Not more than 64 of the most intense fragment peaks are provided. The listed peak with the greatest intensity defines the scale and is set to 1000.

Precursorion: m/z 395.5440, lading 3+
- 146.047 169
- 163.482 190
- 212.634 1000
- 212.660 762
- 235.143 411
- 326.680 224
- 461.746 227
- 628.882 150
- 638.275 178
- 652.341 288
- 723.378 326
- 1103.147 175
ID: YVAQAHDKPR
Confidence in the match: 0.90
Modified residues: none | Calculated monoisotopic mass: 1183.6098 Da | Intensity explained: 36% | Bond coverage: 3 of 9 | Source protein: Heat shock protein 75 kDa, mitochondrial (TRAP1, Q12931) | Taxon: Homo sapiens | Observed mass: 1183.610 Da | Order taken from the database: Y1-V2, A3-Q4, H6-R10
Assignments: y5 = 652.341 | y5(2+) = 326.680 | y6 = 723.378 | y8(2+) = 461.746 | a2 = 235.143

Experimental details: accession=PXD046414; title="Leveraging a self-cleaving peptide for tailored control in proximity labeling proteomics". In terms of species, the sample is from Homo sapiens. Experimental condition: material: cells; extract: streptavidin pull-down of biotinylated proteins. The digest was prepared with trypsin. MS/MS acquired on Q Exactive HF. Note that fragments of known charge are reported as if singly charged.